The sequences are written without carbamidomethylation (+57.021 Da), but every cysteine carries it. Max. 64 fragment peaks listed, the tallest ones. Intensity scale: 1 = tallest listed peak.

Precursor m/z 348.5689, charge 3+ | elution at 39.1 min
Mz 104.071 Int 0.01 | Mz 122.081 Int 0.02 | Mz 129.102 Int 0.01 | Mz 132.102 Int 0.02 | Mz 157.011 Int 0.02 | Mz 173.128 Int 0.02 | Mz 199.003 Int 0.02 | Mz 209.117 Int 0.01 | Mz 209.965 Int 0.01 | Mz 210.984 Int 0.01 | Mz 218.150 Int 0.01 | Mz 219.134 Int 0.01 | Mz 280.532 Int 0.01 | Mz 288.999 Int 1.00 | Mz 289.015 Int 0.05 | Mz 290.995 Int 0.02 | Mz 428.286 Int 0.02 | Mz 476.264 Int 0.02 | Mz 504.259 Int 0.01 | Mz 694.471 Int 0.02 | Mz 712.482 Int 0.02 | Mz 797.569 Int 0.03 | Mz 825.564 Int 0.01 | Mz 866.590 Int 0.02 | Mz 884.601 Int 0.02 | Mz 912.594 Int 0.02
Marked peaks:
y1+ +L: 132.102
y2+ +S: 219.134
b6+: 712.482
b7+ +L: 825.564
b8+ +S: 912.594
b6-H2O+: 694.471
a7+: 797.569
a8+: 884.601
Best candidate: RVKKLSLSL
How sure: 65%
Runners-up: AKKQKKISL - 25%
The evidence is split between these peptides.
Precursor neutral mass: 1042.685 Da

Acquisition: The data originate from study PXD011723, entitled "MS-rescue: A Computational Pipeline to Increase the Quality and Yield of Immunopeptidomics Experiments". Derived from Homo sapiens. Digestion: none; peptides measured without protease treatment. The spectra were recorded on Orbitrap Fusion Lumos.